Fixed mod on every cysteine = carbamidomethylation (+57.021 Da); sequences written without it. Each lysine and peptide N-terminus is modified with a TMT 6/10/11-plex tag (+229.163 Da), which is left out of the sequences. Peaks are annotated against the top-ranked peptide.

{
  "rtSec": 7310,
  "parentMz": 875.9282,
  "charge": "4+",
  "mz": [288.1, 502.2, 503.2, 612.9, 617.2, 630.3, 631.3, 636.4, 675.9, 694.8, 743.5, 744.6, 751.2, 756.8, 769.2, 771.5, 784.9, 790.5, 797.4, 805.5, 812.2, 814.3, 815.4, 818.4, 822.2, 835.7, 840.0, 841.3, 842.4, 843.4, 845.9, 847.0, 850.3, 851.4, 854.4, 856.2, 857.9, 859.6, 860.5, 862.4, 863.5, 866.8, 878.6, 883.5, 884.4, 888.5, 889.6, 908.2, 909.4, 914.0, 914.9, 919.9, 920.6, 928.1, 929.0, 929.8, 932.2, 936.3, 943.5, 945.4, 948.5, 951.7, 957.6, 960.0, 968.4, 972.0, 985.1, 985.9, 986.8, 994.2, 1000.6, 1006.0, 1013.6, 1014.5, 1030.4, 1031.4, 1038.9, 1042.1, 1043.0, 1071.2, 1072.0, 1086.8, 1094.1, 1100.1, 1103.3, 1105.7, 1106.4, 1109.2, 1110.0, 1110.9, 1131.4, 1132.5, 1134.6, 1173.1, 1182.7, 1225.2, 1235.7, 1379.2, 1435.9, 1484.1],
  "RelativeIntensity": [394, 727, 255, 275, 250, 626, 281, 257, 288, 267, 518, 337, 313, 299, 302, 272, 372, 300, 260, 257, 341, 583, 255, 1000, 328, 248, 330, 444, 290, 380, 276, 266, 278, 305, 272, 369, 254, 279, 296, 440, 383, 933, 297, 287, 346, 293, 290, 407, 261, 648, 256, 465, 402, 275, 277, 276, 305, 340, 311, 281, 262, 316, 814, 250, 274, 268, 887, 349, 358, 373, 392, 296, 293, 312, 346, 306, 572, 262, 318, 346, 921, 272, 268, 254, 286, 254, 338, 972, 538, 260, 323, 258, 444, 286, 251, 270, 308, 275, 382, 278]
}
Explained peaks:
288.1 → y_2 +IR
502.2 → y_4 +DV
630.3 → y_5 +Q
743.5 → y_6 +I
814.3 → y_7 +A
943.5 → y_8 +E
1030.4 → y_9 +S
1131.4 → y_10 +T
985.1 → b_16++
1042.1 → b_18++ +GG
1106.4 → b_19++ +Q
1134.6 → b_20++ +G
1235.7 → b_22++ +TT
1379.2 → b_25++ +SEA
1435.9 → b_26++ +I
797.4 → y_7-NH3
503.2 → y_4 M+1
631.3 → y_5 M+1
815.4 → y_7 M+1
1132.5 → y_10 M+1
Ranking:
* AVLASMDNENMHTPDIGGQGTTSEAIQDVIR at M+1	90%
Mods: only the fixed ones; Formula: C142[13C]4H240N41[15N]O53S2; Intensity explained: 22%; Protein match: Isocitrate dehydrogenase [NAD] subunit gamma, mitochondrial (IDH3G, P51553); Position in protein: 351-381; Species: Homo sapiens; Measured neutral mass: 3499.684 Da (M+1 peak)

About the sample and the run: Species: Homo sapiens. The digestion used trypsin. Instrument: Orbitrap Fusion, CID. Fragment tolerance: 0.5 m/z.